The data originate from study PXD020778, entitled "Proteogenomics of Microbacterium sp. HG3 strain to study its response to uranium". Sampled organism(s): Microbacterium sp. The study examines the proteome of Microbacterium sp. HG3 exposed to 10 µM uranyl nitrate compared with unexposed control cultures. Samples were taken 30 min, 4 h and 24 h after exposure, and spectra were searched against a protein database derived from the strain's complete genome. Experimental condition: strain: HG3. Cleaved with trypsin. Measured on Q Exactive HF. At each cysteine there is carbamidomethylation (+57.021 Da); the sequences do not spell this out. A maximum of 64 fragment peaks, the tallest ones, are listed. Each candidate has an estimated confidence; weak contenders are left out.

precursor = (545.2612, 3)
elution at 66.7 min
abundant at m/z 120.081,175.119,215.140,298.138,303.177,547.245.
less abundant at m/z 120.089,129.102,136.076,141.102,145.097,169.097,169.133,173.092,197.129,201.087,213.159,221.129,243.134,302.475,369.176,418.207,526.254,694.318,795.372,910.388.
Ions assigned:
175.12 y1
303.18 y2
418.21 y3
547.25 y4
694.32 y5
795.37 y6
910.39 y7
243.13 b2
215.14 a2
141.10 internal AP-CO
169.10 internal AP
173.09 internal AE-CO
201.09 internal AE
298.14 internal PAE
369.18 internal APAE
526.25 internal PAELD
120.08 immonium F
Match: ELAPAELDTFEDQR - very high, 99%
Calculated mass: 1632.7631 Da
Precursor error: -0.8 ppm
Cleavages seen: 8 of 13
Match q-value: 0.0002
Protein: Large ribosomal subunit protein uL29 (rpmC, A0A4Y4B184)
Position in protein: 7-20
Precursor neutral mass: 1632.762 Da
Residues the ladder does not order: E1-L2, A3-L7